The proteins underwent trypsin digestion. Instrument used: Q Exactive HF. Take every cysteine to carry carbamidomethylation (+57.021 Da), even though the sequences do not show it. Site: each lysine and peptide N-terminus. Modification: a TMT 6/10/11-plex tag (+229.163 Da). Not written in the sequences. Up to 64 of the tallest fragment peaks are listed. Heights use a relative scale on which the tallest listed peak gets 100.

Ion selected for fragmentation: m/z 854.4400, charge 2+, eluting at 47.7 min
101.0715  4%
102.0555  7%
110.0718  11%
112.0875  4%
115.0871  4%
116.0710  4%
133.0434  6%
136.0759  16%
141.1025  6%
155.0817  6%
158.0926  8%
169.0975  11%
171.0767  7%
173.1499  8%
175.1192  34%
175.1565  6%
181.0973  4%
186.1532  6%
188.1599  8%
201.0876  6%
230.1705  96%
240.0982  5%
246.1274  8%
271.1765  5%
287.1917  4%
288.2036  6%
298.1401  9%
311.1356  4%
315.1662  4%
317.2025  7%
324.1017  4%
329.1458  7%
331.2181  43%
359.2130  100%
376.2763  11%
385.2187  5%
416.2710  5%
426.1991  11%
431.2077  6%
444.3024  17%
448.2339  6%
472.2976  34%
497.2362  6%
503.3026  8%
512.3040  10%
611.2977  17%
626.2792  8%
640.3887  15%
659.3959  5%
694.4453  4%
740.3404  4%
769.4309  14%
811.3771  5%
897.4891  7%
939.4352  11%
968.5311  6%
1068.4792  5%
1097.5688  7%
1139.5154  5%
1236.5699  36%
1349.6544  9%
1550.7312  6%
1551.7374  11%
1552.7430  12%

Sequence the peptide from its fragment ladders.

Since the precursor at m/z 854.4400 has charge 2+, its neutral mass is 1706.865 Da.

y-ion ladder, read starting at the C-terminus, from H2O plus a proton (19.018):
y1 175.1192: +156.1014 = R
y2 288.2036: +113.0844 = L/I
y3 448.2339: +160.0303 = C(+57.02)
y4 611.2977: +163.0638 = Y
y5 740.3404: +129.0427 = E
y6 811.3771: +71.0367 = A
y7 939.4352: +128.0581 = Q
y8 1068.4792: +129.0440 = E
y9 1139.5154: +71.0362 = A
y10 1236.5699: +97.0545 = P
y11 1349.6544: +113.0845 = L/I
Subtract the last y ion from the whole peptide (MH+): 358.22 = E with the terminal +229.16

Take a proton (1.007) as the start and read the b series from the N-terminus:
b1 359.2130: +358.2057 = E with the terminal +229.16
b2 472.2976: +113.0846 = L/I
b4 640.3887: +168.0911 = a gap consistent with A + P
b5 769.4309: +129.0422 = E
b6 897.4891: +128.0582 = Q
b7 968.5311: +71.0420 = A
b8 1097.5688: +129.0377 = E

The spectrum is assigned to ELPAEQAEYCIR, calculated mass 1706.850 Da. The ladders do not distinguish L from I.

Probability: 90%
Identified fragments: 101.0715 is immonium Q | 102.0555 is immonium E | 112.0875 is immonium R-NH3 | 133.0434 is immonium C(cam) | 136.0759 is immonium Y | 141.1025 is int(PA-CO) | 158.0926 is y1-NH3 | 169.0975 is int(PA) | 175.1192 is y1 | 201.0876 is int(AE) | 230.1705 is intact tag | 271.1765 is y2-NH3 | 288.2036 is y2 | 298.1401 is int(PAE) | 311.1356 is int(AEQ-H2O) | 324.1017 is int(YC) | 329.1458 is int(AEQ) | 331.2181 is a1 | 359.2130 is b1 | 426.1991 is int(PAEQ) | 431.2077 is y3-NH3 | 444.3024 is a2 | 448.2339 is y3 | 472.2976 is b2 | 497.2362 is int(PAEQA) | 611.2977 is y4 | 626.2792 is int(PAEQAE) | 640.3887 is b4 | 740.3404 is y5 | 769.4309 is b5 | 811.3771 is y6 | 897.4891 is b6 | 939.4352 is y7 | 968.5311 is b7 | 1068.4792 is y8 | 1097.5688 is b8 | 1139.5154 is y9 | 1236.5699 is y10 | 1349.6544 is y11